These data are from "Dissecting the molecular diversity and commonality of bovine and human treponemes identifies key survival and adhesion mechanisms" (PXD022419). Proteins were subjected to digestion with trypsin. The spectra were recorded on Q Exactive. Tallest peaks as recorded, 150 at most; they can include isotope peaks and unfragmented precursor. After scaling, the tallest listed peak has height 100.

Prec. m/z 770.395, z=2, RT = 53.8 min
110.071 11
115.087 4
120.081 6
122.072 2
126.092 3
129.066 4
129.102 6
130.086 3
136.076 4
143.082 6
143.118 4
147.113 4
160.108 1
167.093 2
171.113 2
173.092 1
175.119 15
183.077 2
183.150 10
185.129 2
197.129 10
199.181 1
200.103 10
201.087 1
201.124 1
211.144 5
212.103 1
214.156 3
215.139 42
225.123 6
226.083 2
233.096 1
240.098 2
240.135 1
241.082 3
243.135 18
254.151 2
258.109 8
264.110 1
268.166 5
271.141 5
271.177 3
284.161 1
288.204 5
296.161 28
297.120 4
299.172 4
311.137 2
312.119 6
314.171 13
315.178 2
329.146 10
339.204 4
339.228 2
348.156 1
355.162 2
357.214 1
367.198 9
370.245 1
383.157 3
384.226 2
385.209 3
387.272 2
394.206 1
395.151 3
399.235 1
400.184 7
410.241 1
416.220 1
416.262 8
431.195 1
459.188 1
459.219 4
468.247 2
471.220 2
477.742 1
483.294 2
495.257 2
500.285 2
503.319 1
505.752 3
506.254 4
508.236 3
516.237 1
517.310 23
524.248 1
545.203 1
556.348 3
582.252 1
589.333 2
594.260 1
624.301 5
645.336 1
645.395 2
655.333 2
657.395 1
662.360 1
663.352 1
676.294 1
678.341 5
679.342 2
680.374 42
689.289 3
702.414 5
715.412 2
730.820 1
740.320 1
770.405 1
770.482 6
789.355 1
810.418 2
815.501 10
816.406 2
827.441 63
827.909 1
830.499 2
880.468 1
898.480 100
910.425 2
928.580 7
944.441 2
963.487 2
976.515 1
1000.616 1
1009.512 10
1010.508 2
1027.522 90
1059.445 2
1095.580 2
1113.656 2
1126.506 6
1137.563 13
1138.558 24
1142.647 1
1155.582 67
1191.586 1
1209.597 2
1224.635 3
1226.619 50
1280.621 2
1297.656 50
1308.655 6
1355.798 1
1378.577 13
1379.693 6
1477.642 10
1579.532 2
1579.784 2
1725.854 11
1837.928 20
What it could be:
#1 EIAAQEAFYTQLR: 99%
Calculated mass: 1538.7729 Da; Share of listed intensity explained: 72%; Bonds covered: 11 of 12; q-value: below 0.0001
Labelled peaks:
| m/z | ion |
|---|---|
| 175.119 | y1 +R |
| 288.204 | y2 +L |
| 416.262 | y3 +Q |
| 517.310 | y4 +T |
| 680.374 | y5 +Y |
| 827.441 | y6 +F |
| 898.480 | y7 +A |
| 1027.522 | y8 +E |
| 1155.582 | y9 +Q |
| 1226.619 | y10 +A |
| 1297.656 | y11 +A |
| 243.135 | b2 +EI |
| 314.171 | b3 +A |
| 385.209 | b4 +A |
| 271.177 | y2-NH3 |
| 399.235 | y3-NH3 |
| 500.285 | y4-NH3 |
| 662.360 | y5-H2O |
| 663.352 | y5-NH3 |
| 810.418 | y6-NH3 |
| 880.468 | y7-H2O |
| 1009.512 | y8-H2O |
| 505.752 | y8-NH3^2+ |
| 1137.563 | y9-H2O |
| 1138.558 | y9-NH3 |
| 1209.597 | y10-NH3 |
| 1280.621 | y11-NH3 |
| 225.123 | b2-H2O |
| 296.161 | b3-H2O |
| 367.198 | b4-H2O |
| 495.257 | b5-H2O |
| 624.301 | b6-H2O |
| 215.139 | a2 |
| 357.214 | a4 |
| 115.087 | internal AA-CO |
| 143.082 | internal AA |
| 173.092 | internal EA-CO |
| 183.077 | internal EA-H2O |
| 185.129 | internal IA |
| 200.103 | internal AQ |
| 201.087 | internal EA |
| 240.098 | internal QE-H2O |
| 258.109 | internal QE |
| 271.141 | internal AAQ |
| 311.137 | internal FY |
| 329.146 | internal AQE |
| 348.156 | internal EAF |
| 384.226 | internal IAAQ |
| 400.184 | internal AAQE |
| 120.081 | immonium F |
| 136.076 | immonium Y |
| 315.178 | b3 iso1 |
| 1010.508 | y8-H2O iso1 |